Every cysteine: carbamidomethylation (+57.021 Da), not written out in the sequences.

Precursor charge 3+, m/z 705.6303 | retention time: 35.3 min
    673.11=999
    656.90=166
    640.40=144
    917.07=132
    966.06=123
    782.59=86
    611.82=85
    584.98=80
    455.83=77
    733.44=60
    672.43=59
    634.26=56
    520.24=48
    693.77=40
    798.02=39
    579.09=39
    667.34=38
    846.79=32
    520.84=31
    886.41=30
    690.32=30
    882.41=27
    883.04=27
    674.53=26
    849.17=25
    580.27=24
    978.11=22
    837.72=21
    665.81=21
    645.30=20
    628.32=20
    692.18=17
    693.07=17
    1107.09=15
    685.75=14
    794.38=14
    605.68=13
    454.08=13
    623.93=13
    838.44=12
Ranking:
#1 ALS[+79.9663]AES[+79.9663]EVEEPARGPGEAR, 0.99
Modifications: phosphorylation on S3 and phosphorylation on S6 | Formula: C80H133N25O38P2 | Calculated mass: 2113.8719 Da | Bonds covered: 8 of 18 | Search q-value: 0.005 | Neutral mass: 2113.869 Da | Residues the ladder does not order: A1-L2, S6-E7, P11-R19
Fragment matches:
    673.11=999 (prec-98^3+)
    656.90=166 (n/a)
    640.40=144 (n/a)
    917.07=132 (y17-98^2+)
    966.06=123 (y17^2+)
    782.59=86 (y14^2+)
    611.82=85 (y17-98^3+)
    584.98=80 (y11^2+)
    455.83=77 (y9^2+)
    733.44=60 (y14-98^2+)
    672.43=59 (n/a)
    634.26=56 (y12^2+)
    520.24=48 (y10^2+)
    693.77=40 (n/a)
    798.02=39 (y15-98^2+)
    579.09=39 (n/a)
    667.34=38 (n/a)
    846.79=32 (y15^2+)
    520.84=31 (n/a)
    886.41=30 (b17-98^2+)
    690.32=30 (n/a)
    882.41=27 (y16^2+)
    883.04=27 (n/a)
    674.53=26 (n/a)
    849.17=25 (n/a)
    580.27=24 (n/a)
    978.11=22 (n/a)
    837.72=21 (n/a)
    665.81=21 (n/a)
    645.30=20 (n/a)
    628.32=20 (n/a)
    692.18=17 (n/a)
    693.07=17 (n/a)
    1107.09=15 (n/a)
    685.75=14 (n/a)
    794.38=14 (n/a)
    605.68=13 (n/a)
    454.08=13 (n/a)
    623.93=13 (n/a)
    838.44=12 (n/a)

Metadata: The material is from Mus musculus. The sample: run type: fraction series; material: testis; extract: phosphopeptides, SCX-IMAC enrichment; fraction: 5. Protein digestion was performed with trypsin. MS2 spectra: CID, acquired on LTQ Orbitrap. Fragment masses are of low resolution, good to about 0.5 m/z.